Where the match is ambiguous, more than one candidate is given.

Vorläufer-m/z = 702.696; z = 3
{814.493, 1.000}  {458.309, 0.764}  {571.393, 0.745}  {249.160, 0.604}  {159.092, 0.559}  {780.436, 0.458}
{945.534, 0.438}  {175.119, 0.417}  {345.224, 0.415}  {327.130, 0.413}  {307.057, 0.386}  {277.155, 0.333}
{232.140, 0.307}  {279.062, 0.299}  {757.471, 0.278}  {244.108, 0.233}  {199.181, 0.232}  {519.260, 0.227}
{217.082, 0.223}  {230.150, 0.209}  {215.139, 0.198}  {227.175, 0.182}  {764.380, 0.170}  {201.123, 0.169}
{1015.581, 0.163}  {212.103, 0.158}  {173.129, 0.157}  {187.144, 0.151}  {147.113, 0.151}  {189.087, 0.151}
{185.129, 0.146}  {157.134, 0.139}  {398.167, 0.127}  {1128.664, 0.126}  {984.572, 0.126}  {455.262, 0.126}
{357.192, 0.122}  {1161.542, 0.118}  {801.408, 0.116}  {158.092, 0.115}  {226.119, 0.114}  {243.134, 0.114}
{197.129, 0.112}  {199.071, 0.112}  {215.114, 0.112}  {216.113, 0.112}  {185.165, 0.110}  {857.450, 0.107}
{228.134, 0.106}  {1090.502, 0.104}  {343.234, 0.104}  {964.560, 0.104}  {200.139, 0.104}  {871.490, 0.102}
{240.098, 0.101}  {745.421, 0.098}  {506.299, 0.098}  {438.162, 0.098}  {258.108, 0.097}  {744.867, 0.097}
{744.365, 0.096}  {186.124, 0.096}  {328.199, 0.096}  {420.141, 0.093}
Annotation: 175.119 -> y1 +R; 232.140 -> y2 +G; 345.224 -> y3 +L; 458.309 -> y4 +L; 571.393 -> y5 +L; 757.471 -> y6 +W; 814.493 -> y7 +G; 945.534 -> y8 +M; 230.150 -> b2 +TK; 343.234 -> b3 +L; 506.299 -> b4 +Y; 764.380 -> b6 +EE; 1090.502 -> b9 +PND; 1161.542 -> b10 +A; 158.092 -> y1-NH3; 215.114 -> y2-NH3; 328.199 -> y3-NH3; 199.181 -> int LL-CO; 212.103 -> int PN; 216.113 -> int GW-CO; 227.175 -> int LL; 244.108 -> int GW; 249.160 -> int LY-CO; 277.155 -> int LY; 327.130 -> int PND; 357.192 -> int GWL; 398.167 -> int PNDA; 159.092 -> immonium W
Proposed peptide: TKLYEEPNDAMGWLLLGR
Reliability: very strong
Other candidates: none in contention
Formula: C95H148N24O28S | Monoisotopic mass: 2105.0616 Da | Share of listed intensity explained: 61% | Bond coverage: 13 of 17 | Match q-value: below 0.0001 | Protein match: Cytochrome c-type biogenesis protein (VSAL_I2273, B6EJ31) | Neutral mass: 2105.066 Da

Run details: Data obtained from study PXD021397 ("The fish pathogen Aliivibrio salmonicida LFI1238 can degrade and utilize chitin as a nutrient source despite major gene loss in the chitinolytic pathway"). Sample species: Aliivibrio salmonicida LFI1238. The peptides come from proteins digested with trypsin. Instrument: Q Exactive, HCD.